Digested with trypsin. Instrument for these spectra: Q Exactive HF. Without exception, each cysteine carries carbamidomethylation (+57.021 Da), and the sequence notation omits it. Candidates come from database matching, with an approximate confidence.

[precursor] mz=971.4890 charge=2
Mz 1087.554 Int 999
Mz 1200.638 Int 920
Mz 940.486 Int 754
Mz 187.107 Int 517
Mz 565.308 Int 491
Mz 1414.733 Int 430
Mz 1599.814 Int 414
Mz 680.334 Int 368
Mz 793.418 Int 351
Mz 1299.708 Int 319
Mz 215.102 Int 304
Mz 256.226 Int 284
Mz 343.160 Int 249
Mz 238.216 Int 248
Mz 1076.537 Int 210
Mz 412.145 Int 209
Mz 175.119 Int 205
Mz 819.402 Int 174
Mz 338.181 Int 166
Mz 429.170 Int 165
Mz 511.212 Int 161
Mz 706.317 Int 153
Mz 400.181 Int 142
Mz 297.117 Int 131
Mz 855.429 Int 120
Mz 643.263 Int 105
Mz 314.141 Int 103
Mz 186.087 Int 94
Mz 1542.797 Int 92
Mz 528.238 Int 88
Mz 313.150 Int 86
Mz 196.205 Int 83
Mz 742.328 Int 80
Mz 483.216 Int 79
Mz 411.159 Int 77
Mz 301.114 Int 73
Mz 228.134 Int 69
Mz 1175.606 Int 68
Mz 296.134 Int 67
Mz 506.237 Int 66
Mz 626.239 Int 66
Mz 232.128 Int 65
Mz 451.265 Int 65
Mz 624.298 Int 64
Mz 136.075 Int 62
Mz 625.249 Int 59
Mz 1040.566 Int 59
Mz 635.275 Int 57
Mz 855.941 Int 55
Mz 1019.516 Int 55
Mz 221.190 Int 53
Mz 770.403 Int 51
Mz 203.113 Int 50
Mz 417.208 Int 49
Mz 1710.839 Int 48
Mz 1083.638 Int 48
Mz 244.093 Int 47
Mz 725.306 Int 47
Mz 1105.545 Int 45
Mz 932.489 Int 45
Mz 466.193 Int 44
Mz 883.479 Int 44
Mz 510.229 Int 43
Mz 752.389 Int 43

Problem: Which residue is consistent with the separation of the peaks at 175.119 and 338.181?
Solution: They sit 163.062 apart, and that matches tyrosine (Y) (residue mass 163.063).

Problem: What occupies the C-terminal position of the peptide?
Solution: The residue is arginine (R).

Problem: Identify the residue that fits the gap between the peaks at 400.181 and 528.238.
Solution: The gap comes to 128.057. The residue that fits is glutamine (Q), residue mass 128.059.

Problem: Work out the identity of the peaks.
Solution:
175.119	y1 +R
338.181	y2 +Y
451.265	y3 +I
565.308	y4 +N
680.334	y5 +D
793.418	y6 +I
940.486	y7 +F
1087.554	y8 +F
1200.638	y9 +L
1299.708	y10 +V
1414.733	y11 +D
1542.797	y12 +Q
1599.814	y13 +G
215.102	b2 +DV
343.160	b3 +Q
400.181	b4 +G
528.238	b5 +Q
643.263	b6 +D
742.328	b7 +V
1710.839	y14-NH3
510.229	b5-H2O
511.212	b5-NH3
626.239	b6-NH3
725.306	b7-NH3
187.107	a2
186.087	internal QG
228.134	internal VQ
244.093	internal QD
301.114	internal GQD
429.170	internal QGQD
136.075	Imm-Y

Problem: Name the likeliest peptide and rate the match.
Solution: DVQGQDVLFFIDNIYR (0.99)